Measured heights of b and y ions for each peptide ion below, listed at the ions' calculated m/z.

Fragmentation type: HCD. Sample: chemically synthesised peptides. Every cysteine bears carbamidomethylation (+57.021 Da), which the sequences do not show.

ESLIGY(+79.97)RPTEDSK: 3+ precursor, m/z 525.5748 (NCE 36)
(147.113,24) "y1"
(217.082,11) "b2"
(234.145,93) "y2"
(330.166,3) "b3"
(349.172,13) "y3"
(478.214,5) "y4"
(538.226,6) "y8++"
(566.737,100) "y9++"
(579.262,1) "y5"
(623.279,45) "y10++"
(676.315,14) "y6"
(679.821,4) "y11++"
(723.337,2) "y12++"
(1132.467,10) "y9"

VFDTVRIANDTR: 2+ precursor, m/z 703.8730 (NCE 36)
(175.119,12) "y1"
(247.144,5) "b2"
(276.167,100) "y2"
(362.171,2) "b3"
(463.219,3) "b4"
(523.291,9) "y9++"
(576.274,4) "y5"
(689.358,6) "y6"
(718.388,4) "b6"
(1131.579,48) "b10"

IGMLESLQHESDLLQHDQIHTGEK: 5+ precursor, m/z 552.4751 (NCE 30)
(147.113,13) "y1"
(171.113,25) "b2"
(302.153,19) "b3"
(333.177,12) "y3"
(398.195,1) "y10+++"
(434.225,28) "y4"
(464.230,3) "y8++"
(473.584,3) "y12+++"
(532.760,43) "y9++"
(544.280,1) "b5"
(571.283,21) "y5"
(596.789,10) "y10++"
(629.638,31) "y16+++"
(653.331,9) "y11++"
(670.811,6) "b12++"
(672.324,7) "y17+++"
(684.367,9) "y6"
(709.873,22) "y12++"
(710.019,18) "y18+++"
(727.353,9) "b13++"
(739.029,99) "y19+++"
(767.386,4) "y13++"
(782.044,100) "y20+++"
(810.902,18) "y14++"
(812.426,10) "y7"
(819.738,96) "y21+++"
(875.424,26) "y15++"
(927.453,24) "y8"
(943.953,47) "y16++"
(1007.982,7) "y17++"
(1064.512,26) "y9"
(1108.041,4) "y19++"
(1192.571,3) "y10"

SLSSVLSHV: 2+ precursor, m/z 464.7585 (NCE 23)
(118.086,3) "y1"
(201.123,39) "b2"
(255.145,6) "y2"
(277.668,1) "y5++"
(288.155,7) "b3"
(342.177,8) "y3"
(364.701,4) "y7++"
(421.243,1) "y8++"
(455.261,17) "y4"
(554.330,9) "y5"
(641.362,17) "y6"
(728.394,100) "y7"

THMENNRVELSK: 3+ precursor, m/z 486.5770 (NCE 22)
(147.113,7) "y1"
(234.145,3) "y2"
(239.114,53) "b2"
(347.229,3) "y3"
(370.154,3) "b3"
(544.788,10) "y9++"
(556.251,7) "b9++"
(610.309,100) "y10++"
(612.793,7) "b10++"
(656.309,13) "b11++"

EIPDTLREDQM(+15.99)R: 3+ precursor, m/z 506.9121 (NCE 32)
(175.119,5) "y1"
(243.134,6) "b2"
(450.213,8) "y3"
(482.237,3) "y7++"
(532.761,33) "y8++"
(590.275,50) "y9++"
(638.801,100) "y10++"

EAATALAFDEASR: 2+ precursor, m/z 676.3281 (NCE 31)
(175.119,19) "y1"
(201.087,16) "b2"
(272.124,14) "b3"
(333.188,8) "y3"
(373.172,9) "b4"
(444.209,11) "b5"
(462.231,22) "y4"
(557.293,6) "b6"
(577.258,24) "y5"
(724.326,67) "y6"
(775.398,6) "b8"
(795.363,100) "y7"
(908.447,85) "y8"
(979.484,55) "y9"
(1080.532,35) "y10"
(1151.569,12) "y11"

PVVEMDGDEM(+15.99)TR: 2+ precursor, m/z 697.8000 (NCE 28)
(175.119,4) "y1"
(197.128,100) "b2"
(276.167,1) "y2"
(296.197,39) "b3"
(423.202,4) "y3"
(425.239,36) "b4"
(485.684,3) "y8++"
(552.245,13) "y4"
(556.280,10) "b5"
(599.739,3) "y10++"
(649.274,1) "y11++"
(667.272,4) "y5"
(671.307,11) "b6"
(724.293,33) "y6"
(839.320,43) "y7"
(970.360,52) "y8"
(1099.403,64) "y9"
(1198.471,85) "y10"
(1297.540,8) "y11"